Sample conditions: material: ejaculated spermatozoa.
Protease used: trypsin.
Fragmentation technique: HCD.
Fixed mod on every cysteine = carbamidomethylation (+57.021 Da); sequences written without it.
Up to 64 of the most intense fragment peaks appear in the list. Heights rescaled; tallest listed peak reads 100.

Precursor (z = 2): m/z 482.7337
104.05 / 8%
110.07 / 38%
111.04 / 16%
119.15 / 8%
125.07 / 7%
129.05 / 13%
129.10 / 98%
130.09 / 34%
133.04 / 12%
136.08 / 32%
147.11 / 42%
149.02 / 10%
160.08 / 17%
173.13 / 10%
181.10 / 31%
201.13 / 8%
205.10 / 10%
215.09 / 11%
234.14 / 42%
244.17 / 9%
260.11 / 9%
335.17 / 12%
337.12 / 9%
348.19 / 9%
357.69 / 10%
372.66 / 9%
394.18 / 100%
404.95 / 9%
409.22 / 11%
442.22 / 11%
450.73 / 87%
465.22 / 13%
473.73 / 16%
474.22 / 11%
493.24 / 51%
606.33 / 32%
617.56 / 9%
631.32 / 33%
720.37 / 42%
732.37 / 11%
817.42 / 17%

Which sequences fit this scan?
M[+15.9949]PNIVCSK
Confidence: near certain, 99%
Could also be: none in contention

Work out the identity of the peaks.
147.11  y1
234.14  y2
394.18  y3
493.24  y4
606.33  y5
720.37  y6
817.42  y7
409.22  y7^2+
129.10  y1-H2O
130.09  y1-NH3
181.10  b2-CH4SO
450.73  prec-CH4SO^2+
473.73  prec-H2O^2+
474.22  prec-NH3^2+
260.11  internal VC
104.05  imm M
133.04  imm C(cam)

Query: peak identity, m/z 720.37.
That peak, m/z 720.37, is y6: the last 6 residues (NIVCSK), charge 1+.

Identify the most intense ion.
m/z 394.18 corresponds to y3, i.e. the last 3 residues (CSK), charge 1+.